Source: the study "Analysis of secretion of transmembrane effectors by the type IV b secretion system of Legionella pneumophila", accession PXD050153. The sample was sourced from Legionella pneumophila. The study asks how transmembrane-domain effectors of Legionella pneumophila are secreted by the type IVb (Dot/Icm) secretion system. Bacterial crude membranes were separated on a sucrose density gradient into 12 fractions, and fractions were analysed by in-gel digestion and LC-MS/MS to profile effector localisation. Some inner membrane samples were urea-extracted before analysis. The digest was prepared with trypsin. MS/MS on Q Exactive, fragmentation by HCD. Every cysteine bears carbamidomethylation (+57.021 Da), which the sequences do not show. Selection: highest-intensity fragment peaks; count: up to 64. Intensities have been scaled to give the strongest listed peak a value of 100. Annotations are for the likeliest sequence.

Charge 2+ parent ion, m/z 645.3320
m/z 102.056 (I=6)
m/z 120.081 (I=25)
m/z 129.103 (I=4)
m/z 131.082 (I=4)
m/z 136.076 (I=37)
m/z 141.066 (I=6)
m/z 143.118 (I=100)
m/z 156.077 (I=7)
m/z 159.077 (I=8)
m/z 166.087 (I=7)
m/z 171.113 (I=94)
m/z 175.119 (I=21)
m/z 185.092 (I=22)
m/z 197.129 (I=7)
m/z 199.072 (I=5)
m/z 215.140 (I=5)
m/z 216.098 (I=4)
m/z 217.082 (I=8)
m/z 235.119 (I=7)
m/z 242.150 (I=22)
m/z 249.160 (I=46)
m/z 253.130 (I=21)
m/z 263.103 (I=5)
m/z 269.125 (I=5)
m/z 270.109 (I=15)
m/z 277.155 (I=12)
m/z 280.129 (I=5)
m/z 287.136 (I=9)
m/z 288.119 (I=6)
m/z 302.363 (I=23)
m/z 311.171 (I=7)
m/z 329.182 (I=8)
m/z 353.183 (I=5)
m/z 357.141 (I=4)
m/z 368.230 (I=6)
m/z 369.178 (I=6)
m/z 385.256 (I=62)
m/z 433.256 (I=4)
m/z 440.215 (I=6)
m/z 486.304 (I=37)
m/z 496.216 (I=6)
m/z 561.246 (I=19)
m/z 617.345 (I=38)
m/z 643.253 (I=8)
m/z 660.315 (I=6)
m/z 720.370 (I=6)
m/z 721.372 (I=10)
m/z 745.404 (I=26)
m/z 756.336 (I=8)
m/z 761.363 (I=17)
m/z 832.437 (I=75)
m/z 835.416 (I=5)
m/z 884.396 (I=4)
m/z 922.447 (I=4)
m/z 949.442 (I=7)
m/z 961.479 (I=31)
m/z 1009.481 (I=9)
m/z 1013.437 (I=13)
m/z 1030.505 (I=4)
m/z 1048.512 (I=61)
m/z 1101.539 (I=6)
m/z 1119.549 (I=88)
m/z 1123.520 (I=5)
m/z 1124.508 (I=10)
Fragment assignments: 175.119 y1 +R, 385.256 y3 +PL, 486.304 y4 +T, 617.345 y5 +M, 745.404 y6 +Q, 832.437 y7 +S, 961.479 y8 +E, 1048.512 y9 +S, 1119.549 y10 +A, 171.113 b2 +AV, 242.150 b3 +A, 329.182 b4 +S, 368.230 y3-NH3, 1030.505 y9-H2O, 1101.539 y10-H2O, 311.171 b4-H2O, 440.215 b5-H2O, 143.118 a2, 131.082 int(AS-CO), 141.066 int(AS-H2O), 159.077 int(AS), 199.072 int(SE-H2O), 216.098 int(SQ), 217.082 int(SE), 270.109 int(ASE-H2O), 288.119 int(ASE), 102.056 imm E
Peptide matches:
1. AVASESQMTPLR (very high)
Chemical formula: C53H92N16O19S
Monoisotopic mass: 1288.6445 Da
Error: +3.8 ppm
Explained intensity: 65%
Bond coverage: 9 of 11
Measured neutral mass: 1288.649 Da
Stretches of unproven order: A1-V2, P10-L11
Likely interfering peptide: YIEQLM(+15.99)NEPH, charge 2, m/z 645.30; its peaks: 156.077 y1, 253.130 y2, 277.155 b2, 496.216 y4, 643.253 y5, 756.336 y6, 884.396 y7, 1013.437 y8